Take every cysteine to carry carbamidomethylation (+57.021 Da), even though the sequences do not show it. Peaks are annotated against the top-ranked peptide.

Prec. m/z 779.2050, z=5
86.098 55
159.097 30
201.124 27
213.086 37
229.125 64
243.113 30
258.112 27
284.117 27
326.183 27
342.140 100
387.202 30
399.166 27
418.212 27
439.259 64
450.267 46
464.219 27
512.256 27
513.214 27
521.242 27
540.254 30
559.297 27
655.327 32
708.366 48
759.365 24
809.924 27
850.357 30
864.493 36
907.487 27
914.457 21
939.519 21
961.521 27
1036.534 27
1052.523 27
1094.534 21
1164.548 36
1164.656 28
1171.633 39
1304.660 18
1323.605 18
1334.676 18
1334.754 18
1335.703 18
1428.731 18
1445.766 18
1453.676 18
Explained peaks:
86.098 → Imm-L/I
201.124 → a2
439.259 → b4
450.267 → y4
809.924 → y15(2+)
1164.548 → b10
1334.676 → y12
Possible peptides:
- VEPIPWNQAEGDLTPDEVVALVGQGLQEGERDFGVK [0.60]
Measured neutral mass: 3890.989 Da

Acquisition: Organism of origin: Homo sapiens. Enzyme used for proteolysis: trypsin. The spectra were recorded on TripleTOF 5600.